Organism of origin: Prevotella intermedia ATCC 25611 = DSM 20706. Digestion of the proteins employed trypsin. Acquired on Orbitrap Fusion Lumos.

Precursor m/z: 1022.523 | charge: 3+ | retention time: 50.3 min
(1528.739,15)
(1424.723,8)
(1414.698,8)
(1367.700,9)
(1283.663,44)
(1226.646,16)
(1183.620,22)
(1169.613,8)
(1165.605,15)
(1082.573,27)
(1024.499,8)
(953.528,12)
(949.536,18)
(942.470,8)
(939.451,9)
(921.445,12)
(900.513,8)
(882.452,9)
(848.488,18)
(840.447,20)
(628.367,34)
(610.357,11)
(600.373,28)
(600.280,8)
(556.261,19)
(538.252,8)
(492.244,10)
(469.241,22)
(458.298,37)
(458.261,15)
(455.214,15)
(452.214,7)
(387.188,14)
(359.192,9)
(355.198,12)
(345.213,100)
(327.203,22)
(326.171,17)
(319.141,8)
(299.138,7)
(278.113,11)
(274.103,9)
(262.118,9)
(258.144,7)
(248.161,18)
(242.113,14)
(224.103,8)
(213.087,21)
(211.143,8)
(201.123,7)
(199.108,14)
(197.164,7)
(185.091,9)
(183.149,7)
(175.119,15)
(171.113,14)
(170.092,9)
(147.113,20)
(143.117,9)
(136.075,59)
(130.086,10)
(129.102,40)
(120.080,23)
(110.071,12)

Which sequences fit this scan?
* KITDGLPDLETPSGINMGGGYTGYGILPTK (99%)

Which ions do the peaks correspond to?
147.113 y1 +K
248.161 y2 +T
345.213 y3 +P
458.298 y4 +L
848.488 y8
949.536 y9 +T
1169.613 y11 +GY
1226.646 y12 +G
1283.663 y13 +G
1414.698 y14 +M
1528.739 y15 +N
458.261 b4
258.144 b5^2 +G
628.367 b6 +L
840.447 b8 +PD
953.528 b9 +L
1082.573 b10 +E
1183.620 b11 +T
1367.700 b13 +PS
1424.723 b14 +G
129.102 y1-H2O
130.086 y1-NH3
327.203 y3-H2O
610.357 b6-H2O
1165.605 b11-H2O
600.373 a6
143.117 GL-CO internal
171.113 GL internal
183.149 LP-CO internal
185.091 PS internal
199.108 TP internal
211.143 LP internal
213.087 PD internal
224.103 PSG-H2O internal
242.113 PSG internal
274.103 TDG internal
278.113 GGY internal
326.171 LPD internal
355.198 PSGI internal
387.188 ITDG internal
455.214 PDLE internal
469.241 PSGIN internal
556.261 PDLET internal
600.280 PSGINM internal
136.075 imm. Y

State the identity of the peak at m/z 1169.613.
The m/z 1169.613 peak is y11, meaning the last 11 residues (GYTGYGILPTK), charge 1+.